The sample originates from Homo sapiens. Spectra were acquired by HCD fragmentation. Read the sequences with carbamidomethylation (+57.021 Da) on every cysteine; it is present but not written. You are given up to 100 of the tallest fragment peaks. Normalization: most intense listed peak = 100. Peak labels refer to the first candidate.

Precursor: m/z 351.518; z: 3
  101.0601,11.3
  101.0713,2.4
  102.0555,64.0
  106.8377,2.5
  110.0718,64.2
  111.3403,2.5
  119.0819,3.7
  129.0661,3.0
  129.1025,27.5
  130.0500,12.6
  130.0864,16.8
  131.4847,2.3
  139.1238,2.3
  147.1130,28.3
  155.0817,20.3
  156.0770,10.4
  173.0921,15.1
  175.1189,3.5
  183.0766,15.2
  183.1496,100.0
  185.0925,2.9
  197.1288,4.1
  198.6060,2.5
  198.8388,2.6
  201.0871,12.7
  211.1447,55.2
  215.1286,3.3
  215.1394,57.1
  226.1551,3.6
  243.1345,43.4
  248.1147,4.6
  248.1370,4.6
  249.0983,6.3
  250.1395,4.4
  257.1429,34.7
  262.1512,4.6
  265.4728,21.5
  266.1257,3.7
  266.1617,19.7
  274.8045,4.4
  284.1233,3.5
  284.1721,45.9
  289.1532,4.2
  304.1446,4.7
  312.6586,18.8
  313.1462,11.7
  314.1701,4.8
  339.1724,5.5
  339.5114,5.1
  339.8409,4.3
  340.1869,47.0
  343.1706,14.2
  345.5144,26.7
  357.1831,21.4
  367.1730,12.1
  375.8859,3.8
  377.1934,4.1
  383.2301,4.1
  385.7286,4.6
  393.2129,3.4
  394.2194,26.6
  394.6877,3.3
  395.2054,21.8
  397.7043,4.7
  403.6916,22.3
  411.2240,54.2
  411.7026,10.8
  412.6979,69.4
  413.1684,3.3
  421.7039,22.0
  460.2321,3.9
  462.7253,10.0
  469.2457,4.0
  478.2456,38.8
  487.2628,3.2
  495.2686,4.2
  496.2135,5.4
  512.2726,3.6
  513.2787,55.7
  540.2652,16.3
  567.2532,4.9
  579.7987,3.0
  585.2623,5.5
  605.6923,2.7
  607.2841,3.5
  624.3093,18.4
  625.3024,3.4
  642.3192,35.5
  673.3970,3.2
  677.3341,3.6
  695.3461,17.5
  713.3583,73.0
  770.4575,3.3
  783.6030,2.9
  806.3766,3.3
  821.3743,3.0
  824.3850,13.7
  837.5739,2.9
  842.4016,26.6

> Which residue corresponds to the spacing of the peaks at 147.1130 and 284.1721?
gap=137.0591; residue=histidine (H); residue mass=137.0589

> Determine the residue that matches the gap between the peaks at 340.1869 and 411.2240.
A residue mass of 71.0371, that of alanine (A), matches the observed gap of 71.0371.

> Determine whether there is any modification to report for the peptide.
No, nothing to report.

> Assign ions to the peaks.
[(147.1130, "y1 +K"), (284.1721, "y2 +H"), (513.2787, "y4 +TQ"), (257.1429, "y4++"), (642.3192, "y5 +E"), (713.3583, "y6 +A"), (357.1831, "y6++"), (842.4016, "y7 +E"), (421.7039, "y7++"), (478.2456, "y8++ +L"), (211.1447, "b2 +PL"), (340.1869, "b3 +E"), (411.2240, "b4 +A"), (540.2652, "b5 +E"), (129.1025, "y1-H2O"), (130.0864, "y1-NH3"), (266.1617, "y2-H2O"), (394.2194, "y3-H2O"), (395.2054, "y3-NH3"), (495.2686, "y4-H2O"), (248.1370, "y4-H2O++"), (624.3093, "y5-H2O"), (312.6586, "y5-H2O++"), (695.3461, "y6-H2O"), (824.3850, "y7-H2O"), (412.6979, "y7-H2O++"), (469.2457, "y8-H2O++"), (393.2129, "b4-H2O"), (183.1496, "a2"), (383.2301, "a4"), (512.2726, "a5"), (345.5144, "precursor-H2O+++"), (173.0921, "EA-CO internal"), (183.0766, "EA-H2O internal"), (201.0871, "EA internal"), (215.1394, "LE-CO internal"), (243.1345, "LE internal"), (266.1257, "QH internal"), (314.1701, "LEA internal"), (367.1730, "TQH internal"), (496.2135, "ETQH internal"), (101.0713, "imm. Q"), (102.0555, "imm. E"), (110.0718, "imm. H")]

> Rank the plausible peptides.
PLEAETQHK [99%]

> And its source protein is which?
Bromodomain-containing protein 8 (BRD8, Q9H0E9), residues 596 to 604.